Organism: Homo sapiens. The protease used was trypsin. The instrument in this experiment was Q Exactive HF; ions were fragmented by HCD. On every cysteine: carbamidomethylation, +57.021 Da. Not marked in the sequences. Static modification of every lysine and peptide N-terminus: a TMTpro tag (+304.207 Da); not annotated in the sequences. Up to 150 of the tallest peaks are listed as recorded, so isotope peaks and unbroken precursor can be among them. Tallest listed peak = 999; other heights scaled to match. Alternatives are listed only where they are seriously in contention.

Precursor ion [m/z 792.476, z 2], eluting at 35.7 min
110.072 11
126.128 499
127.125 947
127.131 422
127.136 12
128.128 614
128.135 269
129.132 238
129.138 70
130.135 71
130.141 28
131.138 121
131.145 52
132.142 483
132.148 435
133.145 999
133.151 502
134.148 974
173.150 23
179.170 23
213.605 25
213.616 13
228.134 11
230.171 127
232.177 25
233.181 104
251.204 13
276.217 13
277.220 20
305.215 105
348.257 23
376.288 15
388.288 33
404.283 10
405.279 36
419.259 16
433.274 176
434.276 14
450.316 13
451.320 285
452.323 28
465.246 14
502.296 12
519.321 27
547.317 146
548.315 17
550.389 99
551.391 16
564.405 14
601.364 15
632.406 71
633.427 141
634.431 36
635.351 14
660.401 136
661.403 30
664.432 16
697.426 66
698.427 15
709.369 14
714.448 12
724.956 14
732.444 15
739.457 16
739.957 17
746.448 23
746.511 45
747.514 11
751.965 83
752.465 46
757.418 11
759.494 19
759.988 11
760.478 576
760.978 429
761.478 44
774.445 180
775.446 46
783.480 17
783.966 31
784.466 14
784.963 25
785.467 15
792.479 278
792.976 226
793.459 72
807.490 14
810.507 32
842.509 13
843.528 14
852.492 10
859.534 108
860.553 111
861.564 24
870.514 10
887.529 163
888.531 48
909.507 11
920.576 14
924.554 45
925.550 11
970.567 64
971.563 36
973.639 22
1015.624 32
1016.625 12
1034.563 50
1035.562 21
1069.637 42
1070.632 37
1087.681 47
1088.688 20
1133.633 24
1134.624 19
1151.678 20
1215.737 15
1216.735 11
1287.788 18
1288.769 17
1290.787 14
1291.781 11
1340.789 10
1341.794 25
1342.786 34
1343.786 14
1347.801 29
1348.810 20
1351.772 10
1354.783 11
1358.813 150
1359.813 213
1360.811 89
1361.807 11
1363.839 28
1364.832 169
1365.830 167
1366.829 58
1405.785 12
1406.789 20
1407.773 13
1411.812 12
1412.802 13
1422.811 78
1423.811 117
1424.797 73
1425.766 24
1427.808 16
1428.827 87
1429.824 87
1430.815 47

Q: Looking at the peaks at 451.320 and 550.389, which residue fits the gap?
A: The gap equals 99.069 and corresponds to valine (V), which has a residue mass of 99.068.

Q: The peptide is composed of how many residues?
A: Length: 8 residues.

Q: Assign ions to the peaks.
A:
- reporter, 126.128
- reporter, 127.125
- reporter, 127.131
- reporter, 127.136
- reporter, 128.128
- reporter, 128.135
- reporter, 129.132
- reporter, 129.138
- reporter, 130.135
- reporter, 130.141
- reporter, 131.138
- reporter, 131.145
- reporter, 132.142
- reporter, 132.148
- reporter, 133.145
- reporter, 133.151
- reporter, 134.148
- tag ion, 305.215
- a(1)+, 405.279
- b(1)+, 433.274
- b(1)+ isotope, 434.276
- y(1)+, 451.320
- y(1)+ isotope, 452.323
- y(6)++, 519.321
- b(2)+, 547.317
- b(2)+ isotope, 548.315
- y(2)+, 550.389
- y(2)+ isotope, 551.391
- a(3)+, 632.406
- y(3)-CH4SO+, 633.427
- y(3)-CH4SO+ isotope, 634.431
- b(3)+, 660.401
- b(3)+ isotope, 661.403
- y(3)+, 697.426
- y(3)+ isotope, 698.427
- a(4)+, 746.448
- y(4)-CH4SO+, 746.511
- y(4)-CH4SO+ isotope, 747.514
- b(4)-NH3+, 757.418
- p-CH4SO++, 760.478
- p-CH4SO++ isotope, 760.978
- p-CH4SO++ 2nd isotope, 761.478
- b(4)+, 774.445
- b(4)+ isotope, 775.446
- p-NH3++, 783.966
- p-NH3++ isotope, 784.466
- p-NH3++ 2nd isotope, 784.963
- p-NH3++ 3rd isotope, 785.467
- p++, 792.479
- p++ isotope, 792.976
- y(4)+, 810.507
- a(5)+, 859.534
- y(5)-CH4SO+, 860.553
- b(5)+, 887.529
- b(5)+ isotope, 888.531
- y(5)+, 924.554
- y(5)+ isotope, 925.550
- b(6)-CH4SO+, 970.567
- b(6)-CH4SO+ isotope, 971.563
- y(6)-CH4SO+, 973.639
- b(6)+, 1034.563
- b(6)+ isotope, 1035.562
- b(7)-CH4SO+, 1069.637
- b(7)-CH4SO+ isotope, 1070.632
- y(7)-CH4SO+, 1087.681
- y(7)-CH4SO+ isotope, 1088.688
- b(7)+, 1133.633
- y(7)+, 1151.678

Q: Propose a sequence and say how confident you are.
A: QNINIM[Oxidation]VK
Posterior probability: 0.99

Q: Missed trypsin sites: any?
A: No missed sites.

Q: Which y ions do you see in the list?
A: y1, y2, y3, y4, y5, y6 and y7.

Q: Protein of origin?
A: Intermembrane lipid transfer protein VPS13C (VPS13C, Q709C8), residues 2191 to 2198.

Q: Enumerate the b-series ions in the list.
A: b1, b2, b3, b4, b5, b6 and b7.